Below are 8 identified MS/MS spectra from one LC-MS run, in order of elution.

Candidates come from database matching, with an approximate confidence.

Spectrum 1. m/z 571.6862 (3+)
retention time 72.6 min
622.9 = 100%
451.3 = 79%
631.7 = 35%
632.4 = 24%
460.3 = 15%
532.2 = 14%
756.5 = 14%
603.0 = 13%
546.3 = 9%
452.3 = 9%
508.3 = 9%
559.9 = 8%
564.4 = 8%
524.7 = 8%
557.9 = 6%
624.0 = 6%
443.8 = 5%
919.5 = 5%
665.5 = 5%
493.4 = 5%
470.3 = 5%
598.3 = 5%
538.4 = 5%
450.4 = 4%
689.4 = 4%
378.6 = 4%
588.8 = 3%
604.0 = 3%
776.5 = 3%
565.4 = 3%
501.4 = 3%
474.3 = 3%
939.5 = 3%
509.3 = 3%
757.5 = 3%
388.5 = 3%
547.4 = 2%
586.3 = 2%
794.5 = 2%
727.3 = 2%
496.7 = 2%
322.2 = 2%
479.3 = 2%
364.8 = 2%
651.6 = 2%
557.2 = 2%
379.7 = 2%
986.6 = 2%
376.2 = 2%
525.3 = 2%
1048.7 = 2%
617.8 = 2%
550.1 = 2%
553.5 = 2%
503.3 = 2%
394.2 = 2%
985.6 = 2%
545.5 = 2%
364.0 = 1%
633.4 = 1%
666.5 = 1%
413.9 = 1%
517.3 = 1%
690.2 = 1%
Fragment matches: 622.9 is b8-H2O(2+), 451.3 is y1, 631.7 is b8(2+), 460.3 is b5(2+), 756.5 is b4, 546.3 is b2, 452.3 is y1 iso1, 564.4 is y2, 919.5 is b5, 665.5 is y3, 470.3 is y5-H2O(2+), 776.5 is y4-H2O, 565.4 is y2 iso1, 939.5 is y5-H2O, 757.5 is b4 iso1, 794.5 is y4, 479.3 is y5(2+), 666.5 is y3 iso1
Top hit: (tmtpro)-LQPLYETLK(tmtpro)
Assignment confidence: 0.99
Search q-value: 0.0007 | Taxon: Homo sapiens

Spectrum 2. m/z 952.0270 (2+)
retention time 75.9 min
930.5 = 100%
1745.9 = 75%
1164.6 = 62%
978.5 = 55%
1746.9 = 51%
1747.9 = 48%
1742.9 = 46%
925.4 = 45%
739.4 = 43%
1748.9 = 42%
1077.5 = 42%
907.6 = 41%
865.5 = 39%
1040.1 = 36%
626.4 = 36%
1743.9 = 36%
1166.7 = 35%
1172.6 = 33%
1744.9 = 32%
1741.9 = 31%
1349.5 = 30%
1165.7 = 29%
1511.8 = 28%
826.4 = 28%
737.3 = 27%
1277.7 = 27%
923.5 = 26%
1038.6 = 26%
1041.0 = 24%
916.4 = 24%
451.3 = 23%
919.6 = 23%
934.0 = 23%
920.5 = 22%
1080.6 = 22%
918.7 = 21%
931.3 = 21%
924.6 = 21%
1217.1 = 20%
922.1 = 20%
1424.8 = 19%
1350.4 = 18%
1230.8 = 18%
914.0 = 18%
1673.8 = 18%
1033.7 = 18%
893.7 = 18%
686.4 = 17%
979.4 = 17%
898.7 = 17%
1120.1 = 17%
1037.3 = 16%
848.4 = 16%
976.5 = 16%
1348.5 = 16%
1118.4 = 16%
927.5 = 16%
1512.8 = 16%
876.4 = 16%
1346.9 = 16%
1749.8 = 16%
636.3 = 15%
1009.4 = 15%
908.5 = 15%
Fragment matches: 1164.6 is y11, 978.5 is y9, 925.4 is b6, 739.4 is b4, 1077.5 is y10, 907.6 is b6-H2O, 865.5 is y8, 626.4 is b3, 1166.7 is b8, 1165.7 is y11 iso1, 1511.8 is y14, 826.4 is b5, 737.3 is y7, 1277.7 is y12, 1038.6 is b7, 451.3 is a2, 1424.8 is y13, 979.4 is y9 iso1, 848.4 is y8-NH3, 1512.8 is y14 iso1, 636.3 is y6, 908.5 is b6-H2O iso1
Top hit: (tmtpro)-SSFISVLQTSSSSLR
Assignment confidence: 0.99
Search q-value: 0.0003 | Taxon: Homo sapiens

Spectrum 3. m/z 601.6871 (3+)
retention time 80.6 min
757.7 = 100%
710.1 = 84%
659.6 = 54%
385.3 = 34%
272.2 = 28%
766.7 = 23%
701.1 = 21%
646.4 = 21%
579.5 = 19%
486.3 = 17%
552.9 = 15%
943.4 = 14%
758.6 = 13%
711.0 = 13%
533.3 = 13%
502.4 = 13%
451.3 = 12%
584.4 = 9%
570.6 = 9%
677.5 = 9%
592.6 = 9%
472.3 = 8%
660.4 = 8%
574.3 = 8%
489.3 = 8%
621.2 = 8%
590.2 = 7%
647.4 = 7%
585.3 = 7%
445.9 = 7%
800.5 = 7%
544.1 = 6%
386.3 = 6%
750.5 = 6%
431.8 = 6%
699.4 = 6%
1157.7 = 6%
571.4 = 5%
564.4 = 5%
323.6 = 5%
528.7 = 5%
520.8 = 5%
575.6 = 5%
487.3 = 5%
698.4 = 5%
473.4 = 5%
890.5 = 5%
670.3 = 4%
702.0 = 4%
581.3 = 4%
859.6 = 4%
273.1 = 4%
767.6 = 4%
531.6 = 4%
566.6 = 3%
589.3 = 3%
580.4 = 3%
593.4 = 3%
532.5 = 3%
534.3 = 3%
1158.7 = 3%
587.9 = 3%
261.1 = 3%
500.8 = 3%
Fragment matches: 757.7 is b11-H2O(2+), 710.1 is b10(2+), 659.6 is b9(2+), 385.3 is y3, 272.2 is y2, 766.7 is b11(2+), 701.1 is b10-H2O(2+), 646.4 is b3, 579.5 is y10(2+), 486.3 is y4, 552.9 is b7(2+), 533.3 is b2, 502.4 is b6(2+), 647.4 is b3 iso1, 800.5 is y7, 386.3 is y3 iso1, 699.4 is y6, 1157.7 is y10, 487.3 is y4 iso1, 890.5 is b5, 534.3 is b2 iso1, 1158.7 is y10 iso1
Top hit: (tmtpro)-NNLPFLTNVTLPR
Assignment confidence: 0.99
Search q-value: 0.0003 | Taxon: Homo sapiens

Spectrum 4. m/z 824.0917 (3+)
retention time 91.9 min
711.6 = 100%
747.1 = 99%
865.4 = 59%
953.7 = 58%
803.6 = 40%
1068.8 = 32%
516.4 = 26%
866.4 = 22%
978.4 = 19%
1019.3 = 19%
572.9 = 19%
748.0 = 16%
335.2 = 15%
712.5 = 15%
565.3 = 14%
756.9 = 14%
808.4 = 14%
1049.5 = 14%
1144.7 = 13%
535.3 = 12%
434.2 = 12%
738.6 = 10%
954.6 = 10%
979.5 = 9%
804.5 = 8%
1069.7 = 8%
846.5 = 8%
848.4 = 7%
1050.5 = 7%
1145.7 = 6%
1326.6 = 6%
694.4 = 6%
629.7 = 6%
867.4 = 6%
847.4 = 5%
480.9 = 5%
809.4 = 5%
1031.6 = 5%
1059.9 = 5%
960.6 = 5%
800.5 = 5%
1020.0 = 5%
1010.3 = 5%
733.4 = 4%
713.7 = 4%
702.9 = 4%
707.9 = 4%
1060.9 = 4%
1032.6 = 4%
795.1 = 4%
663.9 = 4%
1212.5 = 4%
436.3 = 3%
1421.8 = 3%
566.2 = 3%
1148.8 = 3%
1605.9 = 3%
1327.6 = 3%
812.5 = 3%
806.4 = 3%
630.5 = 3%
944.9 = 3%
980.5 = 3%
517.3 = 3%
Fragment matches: 711.6 is b10(2+), 747.1 is b11(2+), 865.4 is y7, 953.7 is b15(2+), 803.6 is b12(2+), 1068.8 is b17(2+), 516.4 is y9-H2O(2+) or b7(2+), 866.4 is y7 iso1, 978.4 is y8, 1019.3 is b16(2+), 572.9 is b8(2+), 335.2 is y2, 565.3 is y4, 808.4 is y6, 1049.5 is y9, 1144.7 is b8, 535.3 is b2, 434.2 is y3, 979.5 is y8 iso1, 846.5 is b5, 848.4 is y7-NH3, 1050.5 is y9 iso1, 1145.7 is b8 iso1, 1326.6 is y11, 694.4 is y5, 809.4 is y6 iso1, 1031.6 is b7, 960.6 is b6, 733.4 is b4, 1032.6 is b7 iso1, 663.9 is y11(2+), 1212.5 is y10, 436.3 is b1, 1421.8 is b10, 566.2 is y4 iso1, 1148.8 is b18(2+), 1605.9 is b12, 1327.6 is y11 iso1
Top hit: (tmtpro)-MVPTINAINYALGNEMVC(cam)R
Assignment confidence: 0.99
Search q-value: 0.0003 | Taxon: Homo sapiens

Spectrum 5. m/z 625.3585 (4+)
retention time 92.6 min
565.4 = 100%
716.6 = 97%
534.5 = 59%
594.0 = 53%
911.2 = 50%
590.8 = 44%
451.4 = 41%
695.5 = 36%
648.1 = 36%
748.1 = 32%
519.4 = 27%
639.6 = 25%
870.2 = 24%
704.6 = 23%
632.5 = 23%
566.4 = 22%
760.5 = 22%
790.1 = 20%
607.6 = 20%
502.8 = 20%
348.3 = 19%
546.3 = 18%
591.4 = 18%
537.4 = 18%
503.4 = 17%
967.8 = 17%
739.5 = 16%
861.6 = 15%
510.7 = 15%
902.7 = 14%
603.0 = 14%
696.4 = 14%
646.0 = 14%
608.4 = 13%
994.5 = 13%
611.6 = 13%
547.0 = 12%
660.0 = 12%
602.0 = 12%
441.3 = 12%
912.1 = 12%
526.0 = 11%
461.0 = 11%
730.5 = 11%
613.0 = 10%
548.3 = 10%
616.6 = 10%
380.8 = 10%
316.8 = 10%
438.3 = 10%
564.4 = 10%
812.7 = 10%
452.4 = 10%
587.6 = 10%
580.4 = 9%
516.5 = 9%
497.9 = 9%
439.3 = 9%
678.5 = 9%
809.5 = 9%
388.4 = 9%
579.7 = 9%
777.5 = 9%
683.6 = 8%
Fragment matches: 565.4 is y2, 716.6 is b10(2+), 534.5 is y6(2+), 594.0 is b8-H2O(2+), 911.2 is b13(2+), 451.4 is y1, 648.1 is y8(2+), 748.1 is y10(2+), 519.4 is b2, 870.2 is y12(2+), 704.6 is y9(2+), 632.5 is b3, 566.4 is y2 iso1, 760.5 is b4, 790.1 is b11(2+), 967.8 is b14(2+), 603.0 is b8(2+), 660.0 is b9(2+), 812.7 is y11(2+), 452.4 is y1 iso1, 678.5 is y3
Top hit: (tmtpro)-TLLQDESLNIFQNLNK(tmtpro)
Assignment confidence: 0.99
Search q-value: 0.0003 | Taxon: Homo sapiens

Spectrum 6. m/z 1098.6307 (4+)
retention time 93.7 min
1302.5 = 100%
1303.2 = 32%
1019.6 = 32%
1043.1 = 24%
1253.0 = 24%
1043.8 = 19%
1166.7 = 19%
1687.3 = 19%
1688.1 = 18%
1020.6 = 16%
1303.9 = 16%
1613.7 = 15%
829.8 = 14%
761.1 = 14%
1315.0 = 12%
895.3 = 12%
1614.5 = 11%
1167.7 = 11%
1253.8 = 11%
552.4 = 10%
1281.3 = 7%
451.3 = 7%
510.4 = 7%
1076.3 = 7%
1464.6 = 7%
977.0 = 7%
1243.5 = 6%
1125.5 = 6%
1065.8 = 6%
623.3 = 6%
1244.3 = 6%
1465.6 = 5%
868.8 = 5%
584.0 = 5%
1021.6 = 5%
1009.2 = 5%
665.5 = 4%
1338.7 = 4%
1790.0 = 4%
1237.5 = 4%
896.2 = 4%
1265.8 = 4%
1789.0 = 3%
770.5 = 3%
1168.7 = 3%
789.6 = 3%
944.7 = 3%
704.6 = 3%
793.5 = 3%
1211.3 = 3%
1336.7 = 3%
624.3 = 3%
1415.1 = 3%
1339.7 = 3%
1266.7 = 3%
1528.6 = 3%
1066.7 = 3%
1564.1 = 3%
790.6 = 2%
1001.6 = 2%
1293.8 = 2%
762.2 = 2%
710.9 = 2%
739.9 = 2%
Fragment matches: 1302.5 is b20(2+), 1019.6 is y7, 1253.0 is b19(2+), 1166.7 is y8, 1687.3 is b27(2+), 1020.6 is y7 iso1, 1613.7 is b26(2+), 761.1 is b8(2+), 895.3 is y14(2+), 1167.7 is y8 iso1, 552.4 is y2, 451.3 is y1, 510.4 is y7(2+), 584.0 is y8(2+), 1009.2 is b14(2+), 665.5 is y3, 1790.0 is y14 iso1, 1265.8 is y9, 1789.0 is y14, 789.6 is b9(2+), 944.7 is y15(2+), 704.6 is b7(2+), 793.5 is y5, 1336.7 is y10, 1266.7 is y9 iso1, 1528.6 is b24(2+), 1001.6 is y7-H2O
Top hit: (tmtpro)-IK(tmtpro)QDSNLIGPEGGVLSSTVVPQVQAVFPEGALTK(tmtpro)
Assignment confidence: 0.99
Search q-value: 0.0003 | Taxon: Homo sapiens

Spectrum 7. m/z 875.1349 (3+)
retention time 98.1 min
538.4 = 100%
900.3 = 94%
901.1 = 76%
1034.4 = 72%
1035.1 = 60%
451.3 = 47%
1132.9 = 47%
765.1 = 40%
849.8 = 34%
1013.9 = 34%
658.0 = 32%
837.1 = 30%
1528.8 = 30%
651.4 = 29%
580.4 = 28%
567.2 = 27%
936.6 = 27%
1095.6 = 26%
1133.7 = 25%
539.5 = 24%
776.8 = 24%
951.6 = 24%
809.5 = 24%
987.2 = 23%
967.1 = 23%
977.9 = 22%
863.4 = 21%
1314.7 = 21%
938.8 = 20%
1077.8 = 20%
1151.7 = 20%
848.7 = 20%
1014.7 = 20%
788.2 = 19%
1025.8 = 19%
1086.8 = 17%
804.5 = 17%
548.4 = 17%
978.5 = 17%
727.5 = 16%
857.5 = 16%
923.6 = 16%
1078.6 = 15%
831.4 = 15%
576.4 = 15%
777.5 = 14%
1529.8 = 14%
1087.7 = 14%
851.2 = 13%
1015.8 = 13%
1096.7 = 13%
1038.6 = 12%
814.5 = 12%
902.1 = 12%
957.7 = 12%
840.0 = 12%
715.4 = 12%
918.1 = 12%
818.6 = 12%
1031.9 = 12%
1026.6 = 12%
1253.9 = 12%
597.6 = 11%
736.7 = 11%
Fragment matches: 538.4 is y2, 1034.4 is b16-H2O(2+), 451.3 is y1, 765.1 is b10(2+), 658.0 is b8(2+), 837.1 is y13(2+), 1528.8 is b10, 651.4 is y3, 936.6 is b14(2+), 1095.6 is y8, 539.5 is y2 iso1, 951.6 is b5, 809.5 is y5, 987.2 is b15(2+), 1314.7 is b8, 1151.7 is b7, 804.5 is b4, 548.4 is y8(2+), 923.6 is y6, 1529.8 is b10 iso1, 851.2 is b12(2+), 1096.7 is y8 iso1, 1038.6 is b6, 715.4 is b3-H2O or b9(2+)
Top hit: (tmtpro)-LEWAFSLYDVDGNGTISK(tmtpro)
Assignment confidence: 0.99
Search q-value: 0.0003 | Taxon: Homo sapiens

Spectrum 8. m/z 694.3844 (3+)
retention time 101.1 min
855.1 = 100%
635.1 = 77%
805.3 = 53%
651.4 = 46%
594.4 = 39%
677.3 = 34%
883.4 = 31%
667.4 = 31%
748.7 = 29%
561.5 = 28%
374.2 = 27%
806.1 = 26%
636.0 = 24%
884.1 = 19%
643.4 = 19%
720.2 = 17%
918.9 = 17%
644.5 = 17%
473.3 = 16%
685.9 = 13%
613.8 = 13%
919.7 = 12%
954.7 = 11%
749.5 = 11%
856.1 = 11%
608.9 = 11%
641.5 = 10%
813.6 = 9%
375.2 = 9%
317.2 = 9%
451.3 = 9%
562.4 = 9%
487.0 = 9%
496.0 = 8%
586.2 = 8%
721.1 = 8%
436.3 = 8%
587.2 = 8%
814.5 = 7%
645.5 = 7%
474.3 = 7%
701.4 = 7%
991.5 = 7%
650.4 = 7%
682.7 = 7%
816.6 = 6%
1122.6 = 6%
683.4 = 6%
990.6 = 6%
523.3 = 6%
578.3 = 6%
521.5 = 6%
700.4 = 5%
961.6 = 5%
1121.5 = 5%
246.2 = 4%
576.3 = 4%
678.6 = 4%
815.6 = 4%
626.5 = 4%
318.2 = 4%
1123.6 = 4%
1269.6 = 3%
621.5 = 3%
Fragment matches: 635.1 is b8(2+), 805.3 is b12(2+), 883.4 is b14(2+), 748.7 is b11(2+), 561.5 is b7(2+), 374.2 is y4, 643.4 is y7, 720.2 is b10(2+), 918.9 is b15(2+), 473.3 is y5, 813.6 is y9, 375.2 is y4 iso1, 317.2 is y3, 496.0 is b6(2+), 586.2 is y6, 474.3 is y5 iso1, 990.6 is b6, 700.4 is y8, 1121.5 is b7, 246.2 is y2
Top hit: (tmtpro)-LNLDTEMFIGGLVGAAR
Assignment confidence: 0.90
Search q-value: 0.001 | Taxon: Homo sapiens

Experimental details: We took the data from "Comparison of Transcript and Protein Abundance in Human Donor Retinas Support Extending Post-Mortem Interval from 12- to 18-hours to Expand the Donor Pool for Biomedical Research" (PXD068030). This sample is of Homo sapiens origin. Conditions of this sample: material: retina (macular punch inferior to fovea); mixed in multiplex: post-mortem interval 12 h and 18 h, 7 donors; fraction: high pH fraction 32% acetonitrile. The protein sample was treated with trypsin for digestion. Spectra were recorded on Orbitrap Eclipse using CID fragmentation. Low-resolution MS/MS; allow 0.5 m/z on fragment masses.